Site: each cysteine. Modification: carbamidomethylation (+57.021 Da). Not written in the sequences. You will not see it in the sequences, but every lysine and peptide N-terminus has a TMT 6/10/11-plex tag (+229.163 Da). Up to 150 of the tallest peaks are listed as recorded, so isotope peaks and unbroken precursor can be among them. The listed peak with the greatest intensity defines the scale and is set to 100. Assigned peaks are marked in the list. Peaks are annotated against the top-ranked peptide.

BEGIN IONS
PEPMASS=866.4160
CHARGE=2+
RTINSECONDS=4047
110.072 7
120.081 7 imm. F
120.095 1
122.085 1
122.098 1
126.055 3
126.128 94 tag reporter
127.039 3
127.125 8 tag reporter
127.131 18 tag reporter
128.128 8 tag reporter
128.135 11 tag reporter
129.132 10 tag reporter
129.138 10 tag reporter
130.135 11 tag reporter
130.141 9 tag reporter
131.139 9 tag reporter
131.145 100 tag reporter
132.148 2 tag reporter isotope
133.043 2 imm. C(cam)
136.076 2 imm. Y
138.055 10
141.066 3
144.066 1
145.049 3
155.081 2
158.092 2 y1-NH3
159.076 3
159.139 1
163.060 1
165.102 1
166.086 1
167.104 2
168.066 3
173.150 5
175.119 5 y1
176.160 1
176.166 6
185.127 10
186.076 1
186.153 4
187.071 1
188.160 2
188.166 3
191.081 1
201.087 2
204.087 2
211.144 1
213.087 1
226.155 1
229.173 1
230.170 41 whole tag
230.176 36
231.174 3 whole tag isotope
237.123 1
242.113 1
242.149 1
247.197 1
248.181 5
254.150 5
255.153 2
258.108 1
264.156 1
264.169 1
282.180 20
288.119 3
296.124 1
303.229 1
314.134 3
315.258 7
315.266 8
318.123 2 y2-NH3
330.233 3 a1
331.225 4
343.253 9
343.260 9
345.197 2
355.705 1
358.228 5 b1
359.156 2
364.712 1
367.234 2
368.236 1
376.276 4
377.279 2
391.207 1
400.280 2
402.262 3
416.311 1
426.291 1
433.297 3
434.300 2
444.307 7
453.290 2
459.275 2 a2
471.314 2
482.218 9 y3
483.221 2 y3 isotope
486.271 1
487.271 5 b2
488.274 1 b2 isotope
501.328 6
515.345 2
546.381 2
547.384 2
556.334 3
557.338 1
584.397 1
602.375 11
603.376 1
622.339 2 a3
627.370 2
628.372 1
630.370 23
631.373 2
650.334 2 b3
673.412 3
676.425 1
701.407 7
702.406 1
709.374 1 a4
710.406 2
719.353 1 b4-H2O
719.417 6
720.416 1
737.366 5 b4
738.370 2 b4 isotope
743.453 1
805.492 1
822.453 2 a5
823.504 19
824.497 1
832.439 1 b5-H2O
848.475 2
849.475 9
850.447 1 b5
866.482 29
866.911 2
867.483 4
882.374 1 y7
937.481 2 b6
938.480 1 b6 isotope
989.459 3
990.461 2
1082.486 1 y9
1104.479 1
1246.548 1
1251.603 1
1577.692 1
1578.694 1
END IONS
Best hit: QEYSISPTDFCR
ID confidence: strong, 90%
Molecular formula: C72[13C]4H115N18[15N]O25S
Intensity explained: 50%
Backbone bonds with an ion: 8 of 11
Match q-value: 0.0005
Order not fixed by the main ion series: P7-D9, F10-C11

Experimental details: The analysed material came from Homo sapiens. Sample details: run type: fraction series; material: cells; fraction: 3. The proteins had been digested by trypsin. Fragmentation was carried out by HCD, with Q Exactive HF as the instrument.